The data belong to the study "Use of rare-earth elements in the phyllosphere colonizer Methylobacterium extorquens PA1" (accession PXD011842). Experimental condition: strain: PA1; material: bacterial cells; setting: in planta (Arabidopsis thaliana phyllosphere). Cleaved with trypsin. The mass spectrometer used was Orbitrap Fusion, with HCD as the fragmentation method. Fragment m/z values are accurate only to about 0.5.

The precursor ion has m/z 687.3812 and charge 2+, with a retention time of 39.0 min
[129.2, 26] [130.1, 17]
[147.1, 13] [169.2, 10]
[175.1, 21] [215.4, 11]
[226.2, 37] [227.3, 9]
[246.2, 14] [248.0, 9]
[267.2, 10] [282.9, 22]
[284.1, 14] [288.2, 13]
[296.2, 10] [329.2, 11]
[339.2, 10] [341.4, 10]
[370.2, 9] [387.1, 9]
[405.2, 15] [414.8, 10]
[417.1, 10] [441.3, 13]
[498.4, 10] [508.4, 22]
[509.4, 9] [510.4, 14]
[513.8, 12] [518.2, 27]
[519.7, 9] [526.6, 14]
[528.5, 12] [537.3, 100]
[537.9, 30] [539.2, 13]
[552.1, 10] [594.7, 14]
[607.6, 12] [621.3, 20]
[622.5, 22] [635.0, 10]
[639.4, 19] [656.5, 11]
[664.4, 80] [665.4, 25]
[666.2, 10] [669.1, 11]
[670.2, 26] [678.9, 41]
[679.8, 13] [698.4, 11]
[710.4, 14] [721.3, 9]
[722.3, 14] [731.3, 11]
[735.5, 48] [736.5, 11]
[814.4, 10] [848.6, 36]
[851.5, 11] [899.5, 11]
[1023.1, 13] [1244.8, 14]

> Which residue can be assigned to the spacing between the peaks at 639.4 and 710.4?
A residue mass of 71.0, that of alanine (A), matches the observed gap of 71.0.

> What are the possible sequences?
EGNPQLAPGHLLK
Confidence in the match: 0.99
Alternative assignments: n/a

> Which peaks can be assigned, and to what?
147.1 = y1 | 510.4 = y4 | 664.4 = y6 | 735.5 = y7 | 848.6 = y8 | 537.3 = y10++ | 1244.8 = y12 | 639.4 = b6 | 710.4 = b7 | 129.2 = y1-H2O | 169.2 = b2-H2O | 621.3 = b6-H2O | 370.2 = a4 | 678.9 = p-H2O++ | 665.4 = y6 isotope | 736.5 = y7 isotope

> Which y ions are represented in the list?
y1, y4, y6, y7, y8, y10 and y12.

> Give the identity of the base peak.
The peak at m/z 537.3 belongs to y10++, i.e. the last 10 residues (PQLAPGHLLK), charge 2+.

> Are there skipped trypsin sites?
Missed cleavages: none.